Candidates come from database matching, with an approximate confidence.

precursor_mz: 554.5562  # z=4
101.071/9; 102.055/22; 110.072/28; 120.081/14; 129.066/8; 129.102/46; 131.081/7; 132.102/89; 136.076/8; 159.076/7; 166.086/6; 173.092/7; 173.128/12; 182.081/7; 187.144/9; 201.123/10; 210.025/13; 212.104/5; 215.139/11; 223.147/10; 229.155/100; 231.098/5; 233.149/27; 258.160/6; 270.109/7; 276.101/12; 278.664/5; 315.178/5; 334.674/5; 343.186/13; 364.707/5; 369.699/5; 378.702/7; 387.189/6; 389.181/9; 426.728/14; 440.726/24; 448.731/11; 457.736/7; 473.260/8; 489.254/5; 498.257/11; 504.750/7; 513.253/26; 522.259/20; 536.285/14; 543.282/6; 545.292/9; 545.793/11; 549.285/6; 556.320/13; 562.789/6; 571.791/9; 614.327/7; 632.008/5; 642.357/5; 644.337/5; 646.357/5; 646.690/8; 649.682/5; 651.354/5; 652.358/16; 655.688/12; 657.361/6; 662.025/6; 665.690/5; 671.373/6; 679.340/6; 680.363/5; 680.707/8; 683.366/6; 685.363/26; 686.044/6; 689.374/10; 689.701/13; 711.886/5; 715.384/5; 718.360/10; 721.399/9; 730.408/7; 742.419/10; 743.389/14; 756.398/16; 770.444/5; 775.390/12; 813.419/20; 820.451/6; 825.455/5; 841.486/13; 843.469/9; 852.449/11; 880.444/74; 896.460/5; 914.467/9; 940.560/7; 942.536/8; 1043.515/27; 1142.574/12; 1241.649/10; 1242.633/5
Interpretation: TGRIQEAGTEVVKAKAGAGSATL - very high, 99%
PTMs: none
Molecular formula: C93H163N29O33
Precursor mass error: -0.5 ppm
Protein match: Malate dehydrogenase, mitochondrial (MDH2, P40926)
Position in protein: 227-249
Organism: Homo sapiens
Marked peaks:
| m/z | ion |
|---|---|
| 101.071 | imm(Q) |
| 102.055 | imm(E) |
| 131.081 | a2 |
| 132.102 | y1 |
| 159.076 | b2 |
| 215.139 | y2-H2O |
| 233.149 | y2 |
| 278.664 | b5²⁺ |
| 315.178 | b3 |
| 334.674 | b6-NH3²⁺ |
| 343.186 | b6²⁺ |
| 369.699 | b7-H2O²⁺ |
| 378.702 | b7²⁺ |
| 387.189 | internal-GTEV |
| 448.731 | b9-H2O²⁺ |
| 457.736 | b9²⁺ |
| 513.253 | b10-H2O²⁺ |
| 522.259 | b10²⁺ |
| 556.320 | b5 |
| 562.789 | b11-H2O²⁺ |
| 571.791 | b11²⁺ |
| 685.363 | b6 |
| 711.886 | b14-H2O²⁺ |
| 721.399 | y16-H2O²⁺ |
| 730.408 | y16²⁺ |
| 756.398 | b7 |
| 813.419 | b8 |
| 820.451 | b16²⁺ |
| 896.460 | b9-H2O |
| 914.467 | b9 |
| 1043.515 | b10 |
| 1142.574 | b11 |
| 1241.649 | b12 |

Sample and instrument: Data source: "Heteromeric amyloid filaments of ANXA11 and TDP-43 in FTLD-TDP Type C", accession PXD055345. The origin of the sample is Homo sapiens. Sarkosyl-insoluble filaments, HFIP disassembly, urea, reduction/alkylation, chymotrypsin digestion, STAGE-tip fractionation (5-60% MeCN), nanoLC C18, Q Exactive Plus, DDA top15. Sample details: material: prefrontal cortex, sarkosyl-insoluble filament extract; clinical group: FTLD-TDP type C; extract: sarkosyl-insoluble, chymotrypsin digest; fraction: 3. Proteolysis was carried out with chymotrypsin. The instrument was Q Exactive Plus, and the fragmentation method was HCD.